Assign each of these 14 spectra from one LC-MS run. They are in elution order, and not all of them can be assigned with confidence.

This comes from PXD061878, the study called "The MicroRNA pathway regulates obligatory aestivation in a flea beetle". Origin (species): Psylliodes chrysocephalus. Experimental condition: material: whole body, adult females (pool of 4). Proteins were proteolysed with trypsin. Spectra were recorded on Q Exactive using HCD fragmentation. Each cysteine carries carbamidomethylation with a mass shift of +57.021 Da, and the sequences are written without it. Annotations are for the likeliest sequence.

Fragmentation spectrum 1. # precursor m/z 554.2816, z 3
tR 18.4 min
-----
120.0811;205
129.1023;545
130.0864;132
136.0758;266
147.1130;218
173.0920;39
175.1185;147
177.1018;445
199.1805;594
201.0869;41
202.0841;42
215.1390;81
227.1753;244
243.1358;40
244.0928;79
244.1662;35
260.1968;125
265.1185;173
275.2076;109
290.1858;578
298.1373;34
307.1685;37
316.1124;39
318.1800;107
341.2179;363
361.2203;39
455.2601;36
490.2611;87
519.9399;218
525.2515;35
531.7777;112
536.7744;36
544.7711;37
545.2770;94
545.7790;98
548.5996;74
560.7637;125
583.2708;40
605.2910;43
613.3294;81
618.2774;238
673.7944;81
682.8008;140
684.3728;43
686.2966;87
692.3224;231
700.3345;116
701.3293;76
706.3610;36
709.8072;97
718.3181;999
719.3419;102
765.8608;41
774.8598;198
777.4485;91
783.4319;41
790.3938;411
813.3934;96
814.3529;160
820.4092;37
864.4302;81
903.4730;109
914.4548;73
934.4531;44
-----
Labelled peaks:
y1-H2O	129.1023
y1	147.1130
immonium F	120.0811
y1-NH3	130.0864
y2	260.1968
y5	613.3294
precursor-NH3 3+	548.5996
y8	914.4548
y6	684.3728
b5-NH3	583.2708
y5 2+	307.1685
Match: KVEENFTEAHSEIK
Confidence: weak, 60%

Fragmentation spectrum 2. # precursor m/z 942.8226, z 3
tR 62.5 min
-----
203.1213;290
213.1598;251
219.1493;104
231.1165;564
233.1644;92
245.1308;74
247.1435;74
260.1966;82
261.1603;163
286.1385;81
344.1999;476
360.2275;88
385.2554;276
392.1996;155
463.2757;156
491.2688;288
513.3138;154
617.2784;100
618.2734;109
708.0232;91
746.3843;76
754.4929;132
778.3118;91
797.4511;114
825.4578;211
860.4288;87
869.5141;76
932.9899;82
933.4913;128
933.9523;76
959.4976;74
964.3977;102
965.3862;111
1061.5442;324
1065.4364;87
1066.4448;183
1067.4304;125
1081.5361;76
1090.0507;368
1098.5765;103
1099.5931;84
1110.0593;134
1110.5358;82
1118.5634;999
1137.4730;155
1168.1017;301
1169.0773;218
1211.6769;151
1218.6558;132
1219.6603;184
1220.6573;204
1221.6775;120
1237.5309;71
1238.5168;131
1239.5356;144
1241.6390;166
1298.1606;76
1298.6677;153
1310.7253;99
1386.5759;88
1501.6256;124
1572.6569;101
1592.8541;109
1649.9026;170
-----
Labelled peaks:
y21 2+	1118.5634
b2	231.1165
b3	344.1999
y20 2+	1090.0507
y19 2+	1061.5442
y22 2+	1168.1017
a2	203.1213
b4	491.2688
y3	385.2554
internal VL	213.1598
y15 2+	825.4578
y15	1649.9026
y23 2+	1241.6390
internal LF	261.1603
a4	463.2757
internal MLF	392.1996
y4	513.3138
y24 2+ isotope	1298.6677
y10	1211.6769
y21-NH3 2+	1110.0593
y6	754.4929
y17 2+ isotope	933.4913
y14	1592.8541
internal FV-CO	219.1493
y9	1098.5765
y11	1310.7253
internal LF-CO	233.1644
internal LFV	360.2275
y17 2+	932.9899
y7	869.5141
y20-NH3 2+	1081.5361
y24 2+	1298.1606
internal ML	245.1308
internal FV	247.1435
Match: VMLFVGGPCSQGPGQVLNDDLKQPIR isolated at M+1
Confidence: very strong, 99%
Modified residues: only the fixed ones
Formula: C123H201N35O37S2

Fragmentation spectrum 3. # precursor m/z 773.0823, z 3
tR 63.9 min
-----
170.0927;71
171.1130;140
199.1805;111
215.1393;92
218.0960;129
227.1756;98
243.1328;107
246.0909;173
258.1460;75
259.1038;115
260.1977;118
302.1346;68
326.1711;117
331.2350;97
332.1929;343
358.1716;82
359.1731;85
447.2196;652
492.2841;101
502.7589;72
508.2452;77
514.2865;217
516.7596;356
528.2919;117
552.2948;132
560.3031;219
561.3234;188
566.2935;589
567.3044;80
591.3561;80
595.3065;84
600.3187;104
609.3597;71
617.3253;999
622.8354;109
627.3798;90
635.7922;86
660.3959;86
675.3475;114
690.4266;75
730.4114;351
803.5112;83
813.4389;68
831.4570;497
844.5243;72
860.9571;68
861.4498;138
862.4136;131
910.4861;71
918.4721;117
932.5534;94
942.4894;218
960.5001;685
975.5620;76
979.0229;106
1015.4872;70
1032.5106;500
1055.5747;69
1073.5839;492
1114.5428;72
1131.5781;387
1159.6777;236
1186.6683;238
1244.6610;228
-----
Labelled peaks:
y6	617.3253
y9	960.5001
y4	447.2196
b11 2+	566.2935
b10	1032.5106
y8	831.4570
y10	1073.5839
b11	1131.5781
b10 2+	516.7596
y7	730.4114
y3	332.1929
y11	1186.6683
b12	1244.6610
y5	560.3031
y9-H2O	942.4894
b2	171.1130
b8	861.4498
y10-H2O 2+	528.2919
b9	918.4721
internal SGN	259.1038
b6	675.3475
internal LI-CO	199.1805
b12 2+	622.8354
internal IE	243.1328
internal LI	227.1756
internal TI	215.1393
internal NKD	358.1716
b10-NH3 2+	508.2452
y2-NH3	258.1460
b11-NH3	1114.5428
b10-NH3	1015.4872
y10-H2O	1055.5747
y8-H2O	813.4389
Match: AVNKDFVSGNVLIETIGLN(deam)GQK
Confidence: very strong, 98%
Modified residues: deamidation on N19
Formula: C102H169N27O34
From protein: Apolipophorin (PSYICH_LOCUS3168, A0A9P0CET2)
Residues: 1001-1022
Taxon: Psylliodes chrysocephalus

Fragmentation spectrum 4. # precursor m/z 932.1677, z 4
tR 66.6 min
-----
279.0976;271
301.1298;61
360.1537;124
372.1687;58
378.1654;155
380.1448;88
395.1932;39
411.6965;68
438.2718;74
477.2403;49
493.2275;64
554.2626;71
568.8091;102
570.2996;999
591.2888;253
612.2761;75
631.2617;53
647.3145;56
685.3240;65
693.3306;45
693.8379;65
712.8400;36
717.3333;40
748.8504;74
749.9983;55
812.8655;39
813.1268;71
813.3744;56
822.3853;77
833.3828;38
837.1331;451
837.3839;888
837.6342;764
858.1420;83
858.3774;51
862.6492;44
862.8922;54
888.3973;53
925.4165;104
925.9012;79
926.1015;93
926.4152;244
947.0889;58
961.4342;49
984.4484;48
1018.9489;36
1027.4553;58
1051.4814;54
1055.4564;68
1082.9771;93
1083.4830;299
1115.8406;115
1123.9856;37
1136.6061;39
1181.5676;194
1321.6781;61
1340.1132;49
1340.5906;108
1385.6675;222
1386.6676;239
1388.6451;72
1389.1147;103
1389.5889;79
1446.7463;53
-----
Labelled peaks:
y5	570.2996
y28 4+ isotope	837.3839
y28 4+ 2nd isotope	837.6342
y28 4+	837.1331
y27 3+	1083.4830
b2	279.0976
y10 2+	591.2888
y10	1181.5676
y28 3+	1115.8406
b3	380.1448
y7	822.3853
internal PVYHD	612.2761
y12 2+	748.8504
y17 2+	1055.4564
y7 2+	411.6965
y6	685.3240
y8 2+	493.2275
y25 3+	1027.4553
y15 2+	961.4342
y24 3+	984.4484
internal PPAE	395.1932
y18 2+	1123.9856
Match: YDTPPAELTQNTFHGMFYDWEPVYHDPPSNR isolated at M+1
Confidence: strong, 85%
Modified residues: none
Formula: C170H230N42O52S
From protein: Glycoside hydrolase family protein 48 (PSYICH_LOCUS4914, A0A9P0CRY6)
Residues: 407-437
Taxon: Psylliodes chrysocephalus

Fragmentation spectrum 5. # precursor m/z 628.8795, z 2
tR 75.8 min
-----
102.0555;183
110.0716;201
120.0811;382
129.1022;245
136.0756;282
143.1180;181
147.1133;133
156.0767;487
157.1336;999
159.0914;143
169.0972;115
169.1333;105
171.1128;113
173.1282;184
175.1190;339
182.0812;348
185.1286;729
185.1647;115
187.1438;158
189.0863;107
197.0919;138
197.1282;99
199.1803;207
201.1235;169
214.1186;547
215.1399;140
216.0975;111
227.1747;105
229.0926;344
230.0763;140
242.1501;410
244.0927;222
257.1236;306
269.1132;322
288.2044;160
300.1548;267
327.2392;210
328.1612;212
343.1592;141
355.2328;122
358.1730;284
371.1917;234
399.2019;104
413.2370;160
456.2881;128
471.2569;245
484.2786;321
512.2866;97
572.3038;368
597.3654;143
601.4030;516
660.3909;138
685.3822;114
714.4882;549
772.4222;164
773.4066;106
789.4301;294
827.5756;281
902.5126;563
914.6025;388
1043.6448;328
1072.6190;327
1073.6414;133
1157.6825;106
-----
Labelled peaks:
y6	714.4882
b2	214.1186
y5	601.4030
y8	914.6025
y1	175.1190
y9	1043.6448
y7	827.5756
immonium E	102.0555
y2	288.2044
b3	343.1592
b2-NH3	197.0919
y10	1157.6825
Match: VNESLISLLLR
Confidence: strong, 90%
Modified residues: none
Formula: C56H101N15O17

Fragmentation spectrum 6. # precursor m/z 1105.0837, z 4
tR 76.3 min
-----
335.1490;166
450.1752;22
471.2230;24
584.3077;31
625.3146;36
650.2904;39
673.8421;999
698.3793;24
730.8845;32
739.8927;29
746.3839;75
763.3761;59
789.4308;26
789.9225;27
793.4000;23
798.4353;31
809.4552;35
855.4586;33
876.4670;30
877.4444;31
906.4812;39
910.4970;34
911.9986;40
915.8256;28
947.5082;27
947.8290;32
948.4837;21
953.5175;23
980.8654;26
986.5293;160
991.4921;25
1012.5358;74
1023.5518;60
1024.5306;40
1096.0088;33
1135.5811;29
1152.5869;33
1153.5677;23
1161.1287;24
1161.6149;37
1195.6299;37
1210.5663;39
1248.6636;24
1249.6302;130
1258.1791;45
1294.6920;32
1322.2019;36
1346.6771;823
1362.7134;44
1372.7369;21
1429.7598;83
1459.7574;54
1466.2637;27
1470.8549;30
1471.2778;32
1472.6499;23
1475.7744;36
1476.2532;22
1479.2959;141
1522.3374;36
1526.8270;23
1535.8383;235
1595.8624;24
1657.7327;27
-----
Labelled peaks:
y11 2+	673.8421
y11	1346.6771
b29 2+	1535.8383
y2	335.1490
b28 3+	986.5293
b28 2+	1479.2959
y10	1249.6302
b27 2+	1429.7598
y6	763.3761
y12	1459.7574
b24 2+	1258.1791
b17 2+	911.9986
y5	650.2904
b11	1195.6299
b25 2+	1322.2019
y10 2+	625.3146
b7	809.4552
b8	910.4970
y9	1152.5869
b16 2+	855.4586
b12	1294.6920
internal PPEFI	584.3077
b15 2+	798.4353
y7	876.4670
b14-H2O 2+	739.8927
b15-NH3 2+	789.9225
b15-H2O 2+	789.4308
b13 2+	698.3793
b15	1595.8624
internal PPEF	471.2230
b29-H2O 2+	1526.8270
b27 3+	953.5175
y3	450.1752
b26 2+	1372.7369
Match: LKENPNLTIGDVTTVNLTQIHGGVQTNVIPPEFILTVDCR isolated at M+1
Confidence: very strong, 98%
Modified residues: only the fixed ones
Formula: C194H319N53O62S
From protein: N-acyl-aliphatic-L-amino acid amidohydrolase (PSYICH_LOCUS15695, A0A9P0DDZ4)
Residues: 241-280
Taxon: Psylliodes chrysocephalus

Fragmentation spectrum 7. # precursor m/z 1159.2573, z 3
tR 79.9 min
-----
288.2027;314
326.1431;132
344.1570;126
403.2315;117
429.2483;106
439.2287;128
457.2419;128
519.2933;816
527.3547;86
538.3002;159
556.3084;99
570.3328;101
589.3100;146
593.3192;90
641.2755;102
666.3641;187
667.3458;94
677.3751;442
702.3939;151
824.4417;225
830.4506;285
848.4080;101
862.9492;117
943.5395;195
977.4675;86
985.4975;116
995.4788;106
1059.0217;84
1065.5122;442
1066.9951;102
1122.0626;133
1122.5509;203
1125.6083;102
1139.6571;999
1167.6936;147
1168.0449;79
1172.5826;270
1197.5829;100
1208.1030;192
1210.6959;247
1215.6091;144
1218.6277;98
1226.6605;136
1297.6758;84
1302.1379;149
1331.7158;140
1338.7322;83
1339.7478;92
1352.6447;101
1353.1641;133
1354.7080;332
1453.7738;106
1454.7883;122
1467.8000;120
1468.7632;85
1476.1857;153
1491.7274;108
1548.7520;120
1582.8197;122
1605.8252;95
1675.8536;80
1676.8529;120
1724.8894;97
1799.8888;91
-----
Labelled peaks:
y9	1139.6571
y2	288.2027
y6	830.4506
y10	1210.6959
y7	943.5395
b12 2+	666.3641
y5	702.3939
y4	589.3100
b12	1331.7158
y13	1582.8197
y12 isotope	1454.7883
b15 isotope	1676.8529
y3	403.2315
b13	1491.7274
y12	1453.7738
y9 2+	570.3328
b11	1218.6277
b5	593.3192
b15	1675.8536
b21 2+	1168.0449
Match: VVAWHPEVATQLCLASEEDQAPVIQLWDLR isolated at M+2
Confidence: very strong, 99%
Modified residues: only the fixed ones
Formula: C156H241N41O47S
From protein: Sec16 Sec23-binding domain-containing protein (PSYICH_LOCUS2133, A0A9P0CHI1)
Residues: 212-241
Taxon: Psylliodes chrysocephalus

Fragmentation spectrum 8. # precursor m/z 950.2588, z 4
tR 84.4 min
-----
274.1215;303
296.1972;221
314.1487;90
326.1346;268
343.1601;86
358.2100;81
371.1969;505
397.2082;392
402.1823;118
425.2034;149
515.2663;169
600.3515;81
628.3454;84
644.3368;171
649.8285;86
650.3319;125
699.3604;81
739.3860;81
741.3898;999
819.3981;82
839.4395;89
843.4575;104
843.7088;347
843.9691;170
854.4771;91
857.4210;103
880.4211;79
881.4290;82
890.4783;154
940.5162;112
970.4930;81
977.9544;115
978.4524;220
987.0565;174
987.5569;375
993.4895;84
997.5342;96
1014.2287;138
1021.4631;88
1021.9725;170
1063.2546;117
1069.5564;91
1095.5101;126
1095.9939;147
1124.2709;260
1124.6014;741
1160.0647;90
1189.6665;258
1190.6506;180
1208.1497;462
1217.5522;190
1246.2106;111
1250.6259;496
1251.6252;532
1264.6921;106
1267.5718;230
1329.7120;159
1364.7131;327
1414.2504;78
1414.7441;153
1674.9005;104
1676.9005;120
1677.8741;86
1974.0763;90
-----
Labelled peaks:
y7	741.3898
b13-H2O	1251.6252
y7 2+	371.1969
y21 2+	1208.1497
y24 2+	1364.7131
b2	274.1215
y6	644.3368
b5	515.2663
y25 2+ isotope	1414.7441
y15	1676.9005
internal CLGA	402.1823
y22 2+	1264.6921
y22 3+	843.4575
b9	857.4210
y8	854.4771
b11	1069.5564
internal LGGD	343.1601
b6	628.3454
b10	970.4930
internal LPF	358.2100
a6	600.3515
y25 2+	1414.2504
Match: LCLGALGGDLVAELPFILMHPKPEEEIIPPSTPSR isolated at M+1
Confidence: strong, 90%
Modified residues: only the fixed ones
Formula: C172H278N42O50S2
From protein: Arrestin C-terminal-like domain-containing protein (PSYICH_LOCUS14119, A0A9P0GI67)
Residues: 335-369
Taxon: Psylliodes chrysocephalus

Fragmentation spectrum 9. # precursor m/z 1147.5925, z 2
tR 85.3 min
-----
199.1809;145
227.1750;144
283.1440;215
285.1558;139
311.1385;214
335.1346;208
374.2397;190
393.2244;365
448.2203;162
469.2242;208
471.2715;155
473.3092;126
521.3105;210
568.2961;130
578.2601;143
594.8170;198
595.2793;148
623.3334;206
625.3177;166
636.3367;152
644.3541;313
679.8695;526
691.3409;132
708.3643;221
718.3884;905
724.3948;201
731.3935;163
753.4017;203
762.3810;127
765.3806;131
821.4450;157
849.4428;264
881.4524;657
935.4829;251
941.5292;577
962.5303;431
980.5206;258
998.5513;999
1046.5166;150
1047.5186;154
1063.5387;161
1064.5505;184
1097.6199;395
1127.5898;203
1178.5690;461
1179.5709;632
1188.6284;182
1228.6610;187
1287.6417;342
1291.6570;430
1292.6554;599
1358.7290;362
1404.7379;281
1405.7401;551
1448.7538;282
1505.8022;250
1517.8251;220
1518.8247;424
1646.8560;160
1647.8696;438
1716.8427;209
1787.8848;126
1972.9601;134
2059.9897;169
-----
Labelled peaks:
y10 isotope	1179.5709
y11 isotope	1292.6554
y12 isotope	1405.7401
y10	1178.5690
y14 isotope	1647.8696
y11	1291.6570
y13 isotope	1518.8247
y12	1404.7379
y8	935.4829
y13	1517.8251
y4	521.3105
b3	335.1346
y9 isotope	1064.5505
y9	1063.5387
y14	1646.8560
y9-NH3 isotope	1047.5186
y5	636.3367
y9-NH3	1046.5166
y6	765.3806
Match: YNGPTLELLIDQGLEDNFLK isolated at M+2
Confidence: strong, 95%
Modified residues: none
Formula: C104H162N24O34
From protein: S-formylglutathione hydrolase (PSYICH_LOCUS8679, A0A9P0D085)
Residues: 213-232
Taxon: Psylliodes chrysocephalus

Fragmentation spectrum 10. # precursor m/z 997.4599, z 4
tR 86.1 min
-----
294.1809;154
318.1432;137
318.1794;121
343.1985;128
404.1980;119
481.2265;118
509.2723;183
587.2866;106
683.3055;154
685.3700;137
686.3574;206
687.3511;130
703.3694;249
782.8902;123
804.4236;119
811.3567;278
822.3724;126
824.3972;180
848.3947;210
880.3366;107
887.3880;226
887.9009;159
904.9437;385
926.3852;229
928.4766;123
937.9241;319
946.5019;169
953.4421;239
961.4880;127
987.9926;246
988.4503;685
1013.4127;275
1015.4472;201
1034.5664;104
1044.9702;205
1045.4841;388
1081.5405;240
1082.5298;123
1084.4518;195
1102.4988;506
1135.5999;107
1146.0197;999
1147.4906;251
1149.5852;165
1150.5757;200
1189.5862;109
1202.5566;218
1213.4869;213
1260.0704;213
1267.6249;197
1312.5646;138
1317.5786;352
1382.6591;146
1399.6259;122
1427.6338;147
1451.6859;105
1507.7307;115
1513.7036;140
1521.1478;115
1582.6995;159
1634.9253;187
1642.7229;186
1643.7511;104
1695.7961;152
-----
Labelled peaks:
y19 2+	1146.0197
y16 2+	988.4503
y18 2+	1102.4988
y22 2+	1317.5786
y15 2+	937.9241
b7	703.3694
y8	1081.5405
y7	953.4421
y14 2+	887.3880
y20 2+	1202.5566
y21 2+	1260.0704
b7-NH3	686.3574
y17 2+	1044.9702
y10	1267.6249
y13	1642.7229
y4	509.2723
y6	824.3972
b10	946.5019
b16	1582.6995
y2	294.1809
b17	1695.7961
y24 2+	1427.6338
y11	1382.6591
y12	1513.7036
b7-H2O	685.3700
b4	343.1985
b10-H2O	928.4766
b8	804.4236
b13	1189.5862
b6-NH3	587.2866
Match: GLATFNVTAAGEGYDDLSDLTTMEMDSVKEWESQFK isolated at M+1
Confidence: very strong, 99%
Modified residues: none
Formula: C173H261N41O63S2
From protein: Cytochrome b5 heme-binding domain-containing protein (PSYICH_LOCUS7240, A0A9P0GAU6)
Residues: 123-158
Taxon: Psylliodes chrysocephalus

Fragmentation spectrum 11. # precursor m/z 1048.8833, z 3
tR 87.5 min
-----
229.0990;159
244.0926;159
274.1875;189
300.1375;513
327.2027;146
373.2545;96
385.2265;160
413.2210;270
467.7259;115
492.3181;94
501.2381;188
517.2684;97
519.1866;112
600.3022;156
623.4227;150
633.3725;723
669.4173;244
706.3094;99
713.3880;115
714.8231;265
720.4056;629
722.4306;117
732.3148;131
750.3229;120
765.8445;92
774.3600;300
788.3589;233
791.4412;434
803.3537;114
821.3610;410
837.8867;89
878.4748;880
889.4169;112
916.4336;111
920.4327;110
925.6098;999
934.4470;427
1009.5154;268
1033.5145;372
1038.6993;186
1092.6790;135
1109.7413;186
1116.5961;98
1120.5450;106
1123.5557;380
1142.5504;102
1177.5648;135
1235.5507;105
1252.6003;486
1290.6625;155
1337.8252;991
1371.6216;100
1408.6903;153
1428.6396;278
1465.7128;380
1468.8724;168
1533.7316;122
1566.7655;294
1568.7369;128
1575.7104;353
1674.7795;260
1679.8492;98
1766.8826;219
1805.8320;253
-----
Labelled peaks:
y9	925.6098
y13	1337.8252
internal PMA	300.1375
b14	1575.7104
b13	1428.6396
internal PMAL	413.2210
b13 2+	714.8231
b15	1674.7795
b16	1805.8320
y13 2+	669.4173
b14 2+	788.3589
y10	1038.6993
y11	1109.7413
y14	1468.8724
b3	327.2027
b10	1142.5504
b12	1371.6216
b13-NH3 2+	706.3094
b15 2+	837.8867
Match: VNLIGEHTDYNDGFVMPMALPLVTVIVGK isolated at M+2
Confidence: strong, 90%
Modified residues: none
Formula: C143H228N34O41S2
From protein: Galactokinase (PSYICH_LOCUS10399, A0A9P0GC15)
Residues: 37-65
Taxon: Psylliodes chrysocephalus

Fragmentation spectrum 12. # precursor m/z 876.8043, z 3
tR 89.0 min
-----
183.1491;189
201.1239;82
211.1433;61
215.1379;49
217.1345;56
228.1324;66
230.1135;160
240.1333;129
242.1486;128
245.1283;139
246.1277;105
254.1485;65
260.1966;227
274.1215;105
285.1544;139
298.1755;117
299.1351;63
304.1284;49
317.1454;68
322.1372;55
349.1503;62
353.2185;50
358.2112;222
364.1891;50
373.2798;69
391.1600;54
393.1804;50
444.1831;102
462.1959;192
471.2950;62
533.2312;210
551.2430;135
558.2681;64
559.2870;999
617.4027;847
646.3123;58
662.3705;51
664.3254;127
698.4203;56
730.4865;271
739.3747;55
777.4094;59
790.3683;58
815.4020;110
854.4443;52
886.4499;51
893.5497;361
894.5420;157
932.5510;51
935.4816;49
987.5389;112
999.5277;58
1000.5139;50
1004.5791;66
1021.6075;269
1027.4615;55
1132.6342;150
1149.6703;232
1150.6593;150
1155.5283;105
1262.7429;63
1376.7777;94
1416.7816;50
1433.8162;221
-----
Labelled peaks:
y5	617.4027
y7	893.5497
y6	730.4865
y8	1021.6075
y9	1149.6703
y2	260.1966
internal LPF	358.2112
y12	1433.8162
b6-H2O	533.2312
b5-H2O	462.1959
internal LP-CO	183.1491
b3	230.1135
y9-NH3	1132.6342
internal IGN	285.1544
internal PF	245.1283
b6	551.2430
internal LQ	242.1486
b7	664.3254
internal IC	274.1215
internal IC-CO	246.1277
internal SI	201.1239
y3	373.2798
b4	317.1454
y8-NH3	1004.5791
internal NL	228.1324
y10	1262.7429
b4-H2O	299.1351
internal LPFI	471.2950
internal LP	211.1433
b9-H2O	790.3683
b7-H2O	646.3123
internal PF-CO	217.1345
internal ASY	322.1372
y12-NH3	1416.7816
internal ASY-H2O	304.1284
Match: SAASYALGSICIGNLQQYLPFILK isolated at M+1
Confidence: very strong, 99%
Modified residues: only the fixed ones
Formula: C121H191N29O34S
From protein: Uncharacterized protein (PSYICH_LOCUS4608, A0A9P0G9U7)
Residues: 2698-2721
Taxon: Psylliodes chrysocephalus

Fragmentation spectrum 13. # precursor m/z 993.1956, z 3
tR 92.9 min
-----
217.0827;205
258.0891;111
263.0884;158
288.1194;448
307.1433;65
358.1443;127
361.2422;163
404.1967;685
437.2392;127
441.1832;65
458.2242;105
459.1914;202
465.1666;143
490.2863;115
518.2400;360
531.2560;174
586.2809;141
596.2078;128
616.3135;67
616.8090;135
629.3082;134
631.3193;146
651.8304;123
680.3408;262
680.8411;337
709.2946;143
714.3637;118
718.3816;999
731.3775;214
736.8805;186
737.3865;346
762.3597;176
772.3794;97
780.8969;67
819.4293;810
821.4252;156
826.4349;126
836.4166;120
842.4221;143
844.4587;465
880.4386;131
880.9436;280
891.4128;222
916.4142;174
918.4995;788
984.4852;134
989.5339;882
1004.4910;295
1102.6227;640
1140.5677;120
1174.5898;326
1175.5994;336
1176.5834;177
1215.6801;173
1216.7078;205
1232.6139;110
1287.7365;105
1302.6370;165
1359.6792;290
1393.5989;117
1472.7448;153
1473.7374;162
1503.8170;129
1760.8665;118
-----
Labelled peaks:
y6	718.3816
y9	989.5339
y7	819.4293
y8	918.4995
y10	1102.6227
b8	844.4587
internal SEA	288.1194
b11 isotope	1175.5994
b11	1174.5898
b9	1004.4910
b14	1359.6792
b7	731.3775
internal SE	217.0827
internal TPME	459.1914
b5	531.2560
y11	1215.6801
b13	1302.6370
y3	361.2422
b15 isotope	1473.7374
b15	1472.7448
internal PME	358.1443
b8-H2O	826.4349
y4	490.2863
Match: FGPTQSLICGLGAGISEAILAVTPMETIK isolated at M+3
Confidence: very strong, 99%
Modified residues: only the fixed ones
Formula: C132H220N32O41S2
From protein: Citrate transport protein (PSYICH_LOCUS13369, A0A9P0D6R7)
Residues: 127-155
Taxon: Psylliodes chrysocephalus

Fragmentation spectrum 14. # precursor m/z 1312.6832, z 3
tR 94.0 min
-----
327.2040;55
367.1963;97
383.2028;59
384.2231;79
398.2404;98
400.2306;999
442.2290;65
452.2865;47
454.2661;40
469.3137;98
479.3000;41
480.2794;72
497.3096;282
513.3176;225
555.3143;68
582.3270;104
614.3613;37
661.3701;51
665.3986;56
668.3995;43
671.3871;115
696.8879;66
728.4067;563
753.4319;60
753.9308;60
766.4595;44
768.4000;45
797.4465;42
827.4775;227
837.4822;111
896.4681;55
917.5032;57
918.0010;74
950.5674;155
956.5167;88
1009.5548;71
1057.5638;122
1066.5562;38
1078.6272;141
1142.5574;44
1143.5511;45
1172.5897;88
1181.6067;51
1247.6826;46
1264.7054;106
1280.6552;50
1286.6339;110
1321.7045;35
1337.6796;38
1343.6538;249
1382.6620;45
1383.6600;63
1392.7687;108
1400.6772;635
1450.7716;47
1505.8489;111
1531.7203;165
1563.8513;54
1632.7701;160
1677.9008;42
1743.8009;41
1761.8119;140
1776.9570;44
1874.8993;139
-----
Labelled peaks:
y3	400.2306
y14	1400.6772
y7	728.4067
b5	497.3096
y13	1343.6538
y8	827.4775
y4	513.3176
y15	1531.7203
y16	1632.7701
b10	950.5674
b11	1078.6272
y17	1761.8119
y18	1874.8993
y10	1057.5638
y6	671.3871
b15	1505.8489
b9	837.4822
y12	1286.6339
b14	1392.7687
b12	1264.7054
internal PATAIQ	582.3270
a5	469.3137
b4-NH3	367.1963
y9	956.5167
y11	1172.5897
b4	384.2231
b5-NH3	480.2794
y14-NH3	1383.6600
y3-NH3	383.2028
b7	665.3986
b3	327.2040
b12-NH3	1247.6826
y14-H2O	1382.6620
b18	1776.9570
b17	1677.9008
b5-H2O	479.3000
y17-H2O	1743.8009
internal PATAI	454.2661
y5	614.3613
Match: QVVGLPATAIQWGAIGDVGLILETMGGNDTEVGGTLPQR isolated at M+2
Confidence: very strong, 99%
Modified residues: none
Formula: C172H281N47O56S
From protein: Fatty acid synthase (PSYICH_LOCUS15116, A0A9P0DBQ1)
Residues: 1939-1977
Taxon: Psylliodes chrysocephalus